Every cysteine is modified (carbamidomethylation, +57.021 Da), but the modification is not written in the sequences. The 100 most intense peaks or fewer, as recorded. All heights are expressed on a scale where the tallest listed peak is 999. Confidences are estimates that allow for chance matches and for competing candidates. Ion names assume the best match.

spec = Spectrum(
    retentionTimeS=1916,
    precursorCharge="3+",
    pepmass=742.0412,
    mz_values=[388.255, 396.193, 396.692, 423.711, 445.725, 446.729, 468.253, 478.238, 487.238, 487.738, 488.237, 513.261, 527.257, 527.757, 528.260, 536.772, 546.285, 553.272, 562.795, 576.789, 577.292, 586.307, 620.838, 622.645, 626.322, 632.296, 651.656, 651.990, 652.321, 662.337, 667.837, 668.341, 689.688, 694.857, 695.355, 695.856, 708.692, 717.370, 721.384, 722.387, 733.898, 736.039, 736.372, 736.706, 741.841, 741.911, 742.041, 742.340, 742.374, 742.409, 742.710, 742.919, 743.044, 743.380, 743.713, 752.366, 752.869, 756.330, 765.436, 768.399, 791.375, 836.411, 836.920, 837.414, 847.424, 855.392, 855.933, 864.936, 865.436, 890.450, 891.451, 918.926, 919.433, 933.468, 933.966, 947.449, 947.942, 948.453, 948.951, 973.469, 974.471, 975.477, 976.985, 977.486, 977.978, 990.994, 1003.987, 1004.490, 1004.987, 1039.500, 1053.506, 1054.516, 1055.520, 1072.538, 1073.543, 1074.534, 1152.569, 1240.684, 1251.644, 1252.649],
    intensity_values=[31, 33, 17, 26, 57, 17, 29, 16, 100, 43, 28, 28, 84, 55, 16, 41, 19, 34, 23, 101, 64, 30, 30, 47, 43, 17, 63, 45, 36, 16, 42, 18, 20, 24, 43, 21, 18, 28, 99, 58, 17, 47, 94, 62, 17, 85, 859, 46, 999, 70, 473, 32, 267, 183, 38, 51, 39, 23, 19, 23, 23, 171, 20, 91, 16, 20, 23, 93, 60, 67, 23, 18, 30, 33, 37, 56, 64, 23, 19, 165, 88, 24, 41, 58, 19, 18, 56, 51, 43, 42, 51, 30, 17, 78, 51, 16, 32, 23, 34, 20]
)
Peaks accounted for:
ion	m/z
precursor+++ isotope	742.374
precursor+++	742.041
precursor+++ 2nd isotope	742.710
precursor+++ 3rd isotope	743.044
y8	836.411
y9	973.469
b11++	576.789
y9++	487.238
y7	721.384
precursor-NH3+++	736.372
y16++	864.936
y8 isotope	837.414
y9 isotope	974.471
b10++	527.257
y10	1072.538
b9	890.450
b11++ isotope	577.292
y18+++	651.656
precursor-NH3+++ isotope	736.706
y16++ isotope	865.436
y18++ isotope	977.486
y7 isotope	722.387
b9++	445.725
b18++	947.449
b19++	1003.987
b10++ isotope	527.757
b10	1053.506
b14++	752.366
b19++ isotope	1004.490
y10 isotope	1073.543
precursor-H2O+++	736.039
y18+++ isotope	651.990
b12++	626.322
b19++ 2nd isotope	1004.987
y9++ isotope	487.738
y12++	667.837
b20++	1039.500
y18++	976.985
y10++	536.772
b14++ isotope	752.869
y17++ isotope	933.966
y18+++ 2nd isotope	652.321
b12	1251.644
b6	553.272
b8++	396.193
y17++	933.468
b11	1152.569
y4	388.255
y11++	586.307
b17++ isotope	919.433
b10 isotope	1054.516
y13++	717.370
y9++ 2nd isotope	488.237
b13++	694.857
y9 2nd isotope	975.477
b8	791.375
y16-H2O++	855.933
b9 isotope	891.451
b12 isotope	1252.649
y12++ isotope	668.341
b17++	918.926
b10 2nd isotope	1055.520
b8++ isotope	396.692
b5-H2O	478.238
b10++ 2nd isotope	528.260
Call: TGISHGHTVYVVHDGFEGLAK (prob. 99%)
Molecular formula: C100H150N28O30; Calculated mass: 2223.1073 Da; Precursor error: -2.5 ppm; Intensity explained: 83%; Backbone bonds with an ion: 15 of 20; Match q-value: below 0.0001; Protein match: ATP-dependent 6-phosphofructokinase, liver type (PFKL, P17858); Position in protein: 424-444; Organism: Homo sapiens; Neutral mass: 2223.102 Da; Stretches of unproven order: T1-I3, H7-T8, G15-E17

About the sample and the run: Sample organism: Homo sapiens. Experimental condition: material: esophagogastric junction tissue. The proteins had been digested by trypsin. The spectra were recorded on autoflex.